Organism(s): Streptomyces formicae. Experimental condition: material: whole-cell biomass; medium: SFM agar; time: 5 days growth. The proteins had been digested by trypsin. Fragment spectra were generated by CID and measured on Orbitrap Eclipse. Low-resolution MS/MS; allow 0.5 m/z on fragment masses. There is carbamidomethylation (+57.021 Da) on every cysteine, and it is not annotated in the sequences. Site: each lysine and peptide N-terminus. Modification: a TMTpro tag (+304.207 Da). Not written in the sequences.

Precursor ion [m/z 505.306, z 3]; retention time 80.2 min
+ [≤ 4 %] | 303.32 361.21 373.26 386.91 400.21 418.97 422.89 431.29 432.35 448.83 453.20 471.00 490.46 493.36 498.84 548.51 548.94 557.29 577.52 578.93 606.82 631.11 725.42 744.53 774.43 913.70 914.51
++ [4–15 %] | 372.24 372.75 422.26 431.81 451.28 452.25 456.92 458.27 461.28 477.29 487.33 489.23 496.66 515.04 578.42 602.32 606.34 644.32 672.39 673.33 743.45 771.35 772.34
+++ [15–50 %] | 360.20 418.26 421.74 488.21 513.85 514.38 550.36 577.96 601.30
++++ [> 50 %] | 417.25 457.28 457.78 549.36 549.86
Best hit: IPEVVAIAGGQR (99%)
Bond coverage: 7 of 11; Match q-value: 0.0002; Measured neutral mass: 1512.896 Da; Stretches of unproven order: I1-E3, G10-R12
Assignments: y4+ at 417.25; b6++ at 457.28; b5++ at 421.74; y5+ at 488.21; b7++ at 513.85; y6+ at 601.30; b9++ at 577.96; y3+ at 360.20; y5+ isotope at 489.23; y7+ at 672.39; y6+ isotope at 602.32; b4+ at 743.45; y8+ at 771.35; a2+ at 487.33; b3+ at 644.32; y4-NH3+ at 400.21; b4+ isotope at 744.53; y3+ isotope at 361.21; b4-H2O+ at 725.42